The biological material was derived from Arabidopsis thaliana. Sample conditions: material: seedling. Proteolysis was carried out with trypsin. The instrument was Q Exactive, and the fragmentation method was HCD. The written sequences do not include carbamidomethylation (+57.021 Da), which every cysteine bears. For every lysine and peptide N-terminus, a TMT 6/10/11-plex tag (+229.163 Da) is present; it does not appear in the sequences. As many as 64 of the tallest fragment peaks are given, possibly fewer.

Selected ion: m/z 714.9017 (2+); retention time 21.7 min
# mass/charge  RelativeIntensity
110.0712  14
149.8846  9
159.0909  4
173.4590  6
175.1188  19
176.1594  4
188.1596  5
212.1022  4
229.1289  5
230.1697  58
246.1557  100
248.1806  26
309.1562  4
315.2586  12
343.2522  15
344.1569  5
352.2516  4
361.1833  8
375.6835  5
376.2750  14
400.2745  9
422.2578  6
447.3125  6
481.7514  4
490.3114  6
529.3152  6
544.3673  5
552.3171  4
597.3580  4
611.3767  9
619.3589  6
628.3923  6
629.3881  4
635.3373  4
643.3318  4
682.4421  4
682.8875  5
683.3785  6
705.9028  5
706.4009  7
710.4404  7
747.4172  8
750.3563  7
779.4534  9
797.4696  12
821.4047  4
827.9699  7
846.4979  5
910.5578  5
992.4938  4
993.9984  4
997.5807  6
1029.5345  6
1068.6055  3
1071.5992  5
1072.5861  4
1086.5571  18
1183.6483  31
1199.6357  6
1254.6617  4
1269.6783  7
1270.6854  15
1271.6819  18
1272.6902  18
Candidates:
- IGPNVSISAN(deam)AR (0.99)
Formula: C58[13C]4H106N17[15N]O20
Matched intensity: 55%
Backbone bonds with an ion: 10 of 11
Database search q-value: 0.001
Observed mass: 1427.789 Da
Annotated peaks:
  175.12 y1
  212.10 int(PN)
  229.13 y2-17
  230.17 whole tag
  246.16 y2
  315.26 a1
  343.25 b1
  344.16 y3-17
  361.18 y3
  400.27 b2
  611.38 b4
  682.44 a5
  705.90 parent-18^2
  706.40 parent-17^2
  710.44 b5
  779.45 b6-18
  797.47 b6
  910.56 b7
  997.58 b8
  1029.53 y10
  1068.61 b9
  1086.56 y11
  1183.65 b10